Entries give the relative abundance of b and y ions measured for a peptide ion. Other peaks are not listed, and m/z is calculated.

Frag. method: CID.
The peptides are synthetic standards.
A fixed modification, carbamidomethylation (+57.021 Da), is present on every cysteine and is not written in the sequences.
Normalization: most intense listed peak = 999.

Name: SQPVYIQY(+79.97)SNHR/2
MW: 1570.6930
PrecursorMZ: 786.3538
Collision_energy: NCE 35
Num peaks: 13
426.221 10 y3
513.253 60 y4
575.282 20 b5
580.748 20 y8++
630.282 40 y9++
678.808 999 y10++
699.298 10 b11++
756.282 20 y5
997.425 40 y7
1059.455 20 b8
1160.488 50 y8
1259.557 10 y9
1356.610 80 y10

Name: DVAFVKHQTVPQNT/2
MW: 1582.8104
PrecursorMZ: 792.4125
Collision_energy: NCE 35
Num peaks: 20
286.140 30 b3
362.167 10 y3
433.208 20 b4
459.220 519 y4
532.277 30 b5
558.288 60 y5
576.312 20 y10++
649.846 50 y11++
659.336 30 y6
660.372 20 b6
675.862 70 b12++
685.365 70 y12++
732.883 130 b13++
734.899 80 y13++
924.453 20 y8
925.489 40 b8
1026.537 60 b9
1052.548 70 y9
1125.605 999 b10
1151.617 30 y10

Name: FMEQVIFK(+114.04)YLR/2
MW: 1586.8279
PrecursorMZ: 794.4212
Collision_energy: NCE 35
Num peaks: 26
279.116 80 b2
288.203 90 y2
408.159 100 b3
420.740 20 y5++
451.266 410 y3
477.282 10 y6++
526.816 30 y7++
536.217 100 b4
590.846 50 y8++
635.286 340 b5
650.823 390 b9++
655.367 200 y9++
693.404 400 y4
707.365 40 b10++
720.887 110 y10++
748.370 290 b6
840.473 939 y5
895.438 160 b7
953.557 999 y6
1052.625 330 y7
1137.576 220 b8
1180.684 160 y8
1300.639 90 b9
1309.726 140 y9
1413.724 180 b10
1440.767 20 y10

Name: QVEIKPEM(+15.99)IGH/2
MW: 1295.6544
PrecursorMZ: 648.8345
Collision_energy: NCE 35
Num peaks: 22
213.098 108 y2
228.134 81 b2
326.182 81 y3
357.177 203 b3
414.208 81 y7++
470.261 283 b4
470.750 149 y8++
473.218 108 y4
486.247 13 b8++
535.271 149 y9++
542.789 54 b9++
571.300 149 b10++
584.805 162 y10++
598.356 122 b5
699.313 999 y6
824.451 40 b7
827.408 500 y7
940.492 270 y8
971.487 40 b8
1069.535 405 y9
1084.571 122 b9
1141.592 283 b10

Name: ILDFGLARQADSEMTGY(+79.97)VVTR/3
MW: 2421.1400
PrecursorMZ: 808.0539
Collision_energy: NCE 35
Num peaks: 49
276.167 100 y2
342.202 70 b3
359.170 30 y5++
375.235 50 y3
438.205 100 y7++
443.761 10 b8++
474.303 90 y4
489.271 30 b4
503.725 80 y8++
507.790 20 b9++
543.309 40 b10++
546.292 40 b5
568.246 10 y9++
600.822 120 b11++
611.762 40 y10++
644.338 70 b12++
659.376 80 b6
669.276 60 y11++
704.794 20 y12++
708.859 200 b13++
717.333 240 y5
730.413 70 b7
768.824 100 y13++
774.355 999 y6
824.904 130 b15++
846.874 50 y14++
853.414 80 b16++
875.402 659 y7
882.393 150 y15++
886.515 70 b8
938.935 20 y16++
967.445 140 y17++
974.929 60 b17++
1006.443 200 y8
1014.573 50 b9
1024.463 120 b18++
1040.980 100 y18++
1073.998 240 b19++
1085.610 90 b10
1098.493 340 y19++
1124.521 180 b20++
1135.485 20 y9
1155.035 40 y20++
1200.637 100 b11
1222.517 40 y10
1287.669 40 b12
1337.544 20 y11
1416.712 60 b13
1547.752 20 b14